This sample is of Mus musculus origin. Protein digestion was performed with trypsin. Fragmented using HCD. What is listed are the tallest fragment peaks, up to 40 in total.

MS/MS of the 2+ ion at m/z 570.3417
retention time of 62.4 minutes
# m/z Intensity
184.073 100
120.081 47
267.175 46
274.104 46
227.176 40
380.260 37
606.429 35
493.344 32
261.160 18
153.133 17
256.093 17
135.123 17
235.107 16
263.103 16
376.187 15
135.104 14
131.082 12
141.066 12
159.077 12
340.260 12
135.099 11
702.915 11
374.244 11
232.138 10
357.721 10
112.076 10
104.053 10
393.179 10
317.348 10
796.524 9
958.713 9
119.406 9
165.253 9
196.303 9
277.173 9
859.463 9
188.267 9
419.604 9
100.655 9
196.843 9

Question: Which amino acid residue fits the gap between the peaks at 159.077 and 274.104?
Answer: The residue mass of aspartate (D) is 115.027, which matches the gap of 115.027.

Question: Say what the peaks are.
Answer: {"153.133": "y1 +K[Label:13C(6)]", "267.175": "y2 +N", "380.260": "y3 +L", "493.344": "y4 +L", "606.429": "y5 +L", "159.077": "b2 +AS", "274.104": "b3 +D", "135.123": "y1-18", "141.066": "b2-18", "256.093": "b3-18", "131.082": "a2", "227.176": "int(LL)", "235.107": "int(DF-28)", "261.160": "int(FL)", "263.103": "int(DF)", "340.260": "int(LLL)", "374.244": "int(FLL)", "376.187": "int(DFL)", "120.081": "imm F"}

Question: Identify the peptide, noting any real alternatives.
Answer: ASDFLLLLNK[Label:13C(6)] [99%]

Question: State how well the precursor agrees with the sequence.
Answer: -0.4 ppm, based on a calculated m/z of 570.3419.

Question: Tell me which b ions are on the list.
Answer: b2 and b3.

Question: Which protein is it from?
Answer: Protein XRP2 (Rp2, Q9EPK2), residues 282 to 291.

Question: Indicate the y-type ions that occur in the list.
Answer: y1, y2, y3, y4 and y5.